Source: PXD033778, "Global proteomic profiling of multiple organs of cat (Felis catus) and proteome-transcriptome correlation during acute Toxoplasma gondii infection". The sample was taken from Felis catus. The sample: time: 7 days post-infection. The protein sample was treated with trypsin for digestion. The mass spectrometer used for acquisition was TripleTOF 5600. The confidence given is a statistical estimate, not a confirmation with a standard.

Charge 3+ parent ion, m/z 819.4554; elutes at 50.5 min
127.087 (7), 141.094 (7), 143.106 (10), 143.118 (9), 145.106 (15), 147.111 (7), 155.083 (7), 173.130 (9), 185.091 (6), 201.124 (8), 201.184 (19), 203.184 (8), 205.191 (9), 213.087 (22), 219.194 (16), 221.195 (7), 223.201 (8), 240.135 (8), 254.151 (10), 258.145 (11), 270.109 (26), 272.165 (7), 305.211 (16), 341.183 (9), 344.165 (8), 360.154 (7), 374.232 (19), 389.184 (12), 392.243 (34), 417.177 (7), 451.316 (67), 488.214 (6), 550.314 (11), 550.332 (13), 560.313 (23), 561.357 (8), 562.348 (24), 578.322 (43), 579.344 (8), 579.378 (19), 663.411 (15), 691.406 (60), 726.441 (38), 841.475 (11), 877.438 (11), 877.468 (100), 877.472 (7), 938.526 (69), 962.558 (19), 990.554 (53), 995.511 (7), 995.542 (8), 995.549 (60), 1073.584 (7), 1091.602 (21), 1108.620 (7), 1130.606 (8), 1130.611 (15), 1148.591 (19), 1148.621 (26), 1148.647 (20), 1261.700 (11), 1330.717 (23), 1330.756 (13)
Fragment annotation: 127.087 is internal GP-CO, 155.083 is internal GP, 173.130 is internal LS-CO, 185.091 is internal PD-CO, 201.124 is internal LS, 213.087 is internal PD, 240.135 is internal GLS-H2O, 258.145 is internal GLS, 270.109 is internal GPD, 305.211 is intact tag, 360.154 is internal PDF, 392.243 is b1, 417.177 is internal GPDF, 451.316 is y1, 488.214 is internal PDFQ, 550.332 is a2, 560.313 is b2-H2O, 562.348 is y2-NH3, 578.322 is b2, 579.378 is y2, 663.411 is a3, 691.406 is b3, 726.441 is y3, 841.475 is y4, 877.472 is b5, 938.526 is y5, 962.558 is a6, 990.554 is b6, 995.549 is y6, 1073.584 is b7-H2O, 1091.602 is b7, 1108.620 is y7, 1130.611 is b8-H2O, 1148.621 is b8, 1261.700 is b9, 1330.717 is b10-H2O
Ranked matches:
  [+304.2054]-SWIEGLTGLSIGPDFQK[+304.2054] [99%]
PTMs: an iTRAQ 8-plex tag on the N-terminus and an iTRAQ 8-plex tag on K17; Molecular formula: C99[13C]14H178N26[15N]2O32; Calculated monoisotopic mass: 2455.3572 Da; Matched intensity: 67%; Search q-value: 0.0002; Source protein: Calponin (CNN2, A0ABI8A920); Location: 55-71; Protein's organism: Felis catus; Order taken from the database: E4-G5